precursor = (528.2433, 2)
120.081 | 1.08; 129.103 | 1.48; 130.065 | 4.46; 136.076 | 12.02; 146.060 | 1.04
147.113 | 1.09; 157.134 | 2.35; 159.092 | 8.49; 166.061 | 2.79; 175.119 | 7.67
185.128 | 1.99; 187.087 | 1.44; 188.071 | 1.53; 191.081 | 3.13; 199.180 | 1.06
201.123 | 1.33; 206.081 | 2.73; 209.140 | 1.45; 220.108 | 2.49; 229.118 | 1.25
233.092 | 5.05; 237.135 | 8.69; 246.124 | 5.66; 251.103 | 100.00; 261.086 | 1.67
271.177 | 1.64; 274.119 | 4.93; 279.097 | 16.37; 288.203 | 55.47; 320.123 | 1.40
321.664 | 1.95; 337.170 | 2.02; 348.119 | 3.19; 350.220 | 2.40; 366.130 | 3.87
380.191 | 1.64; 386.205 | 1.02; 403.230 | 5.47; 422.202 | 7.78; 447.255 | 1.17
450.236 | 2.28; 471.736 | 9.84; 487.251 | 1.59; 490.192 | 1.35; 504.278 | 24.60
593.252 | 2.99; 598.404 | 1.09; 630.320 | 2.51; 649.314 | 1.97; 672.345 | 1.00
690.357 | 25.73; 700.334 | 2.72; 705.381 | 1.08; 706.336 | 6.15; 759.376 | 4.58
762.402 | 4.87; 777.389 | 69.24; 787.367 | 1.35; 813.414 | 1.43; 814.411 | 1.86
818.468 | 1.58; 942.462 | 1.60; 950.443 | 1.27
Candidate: DYSWTDIR (prob. 99%)
Elemental formula: C47H66N12O16
Mass error: +0.1 ppm
Intensity explained: 78%
Measured neutral mass: 1054.472 Da
Order taken from the database: D1-Y2
Peak assignments: 175.119 = y1; 288.203 = y2; 403.230 = y3; 504.278 = y4; 690.357 = y5; 777.389 = y6; 279.097 = b2; 366.130 = b3; 271.177 = y2-NH3; 386.205 = y3-NH3; 487.251 = y4-NH3; 672.345 = y5-H2O; 337.170 = y5-NH3 2+; 759.376 = y6-H2O; 380.191 = y6-H2O 2+; 261.086 = b2-H2O; 348.119 = b3-H2O; 251.103 = a2; 201.123 = internal DI-CO; 229.118 = internal DI; 246.124 = internal SW-CO; 274.119 = internal SW; 490.192 = internal SWTD; 136.076 = Y immonium; 159.092 = W immonium

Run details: Fragmented by HCD. These are synthetic peptides, not a digest.